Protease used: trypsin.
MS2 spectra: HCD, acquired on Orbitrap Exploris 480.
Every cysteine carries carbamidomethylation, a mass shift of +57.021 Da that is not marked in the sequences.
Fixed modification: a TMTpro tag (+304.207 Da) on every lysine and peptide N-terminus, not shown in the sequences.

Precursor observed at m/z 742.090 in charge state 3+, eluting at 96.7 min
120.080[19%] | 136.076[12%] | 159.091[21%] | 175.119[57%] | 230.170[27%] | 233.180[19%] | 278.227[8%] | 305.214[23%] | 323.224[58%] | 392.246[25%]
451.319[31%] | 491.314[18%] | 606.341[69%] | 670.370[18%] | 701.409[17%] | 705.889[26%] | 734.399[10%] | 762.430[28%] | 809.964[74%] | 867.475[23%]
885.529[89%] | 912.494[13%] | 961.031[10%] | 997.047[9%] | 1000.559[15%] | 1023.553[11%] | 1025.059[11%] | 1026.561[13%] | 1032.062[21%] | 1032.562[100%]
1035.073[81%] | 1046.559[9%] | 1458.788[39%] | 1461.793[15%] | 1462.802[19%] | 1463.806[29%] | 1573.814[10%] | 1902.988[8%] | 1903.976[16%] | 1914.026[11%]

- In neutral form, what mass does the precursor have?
  It is 2223.248 Da, since (m/z − 1.00728) × 3 gives that value.

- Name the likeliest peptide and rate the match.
  SVN[Deamidated]GKEDAIWNLLR
Confidence in the match: very strong

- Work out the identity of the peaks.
  159.091 -> W immonium | 175.119 -> y1 | 305.214 -> whole tag | 392.246 -> b1 | 491.314 -> b2 | 606.341 -> b3 | 670.370 -> b7++ | 701.409 -> y5 | 705.889 -> b8++ | 734.399 -> N[Deamidated]GKE internal | 762.430 -> b9++ | 809.964 -> y11++ | 867.475 -> y12++ | 885.529 -> y7 | 912.494 -> b11++ | 1000.559 -> y8

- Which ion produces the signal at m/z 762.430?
  It is b9++ at m/z 762.430: the first 9 residues (SVNGKEDAI), charge 2+.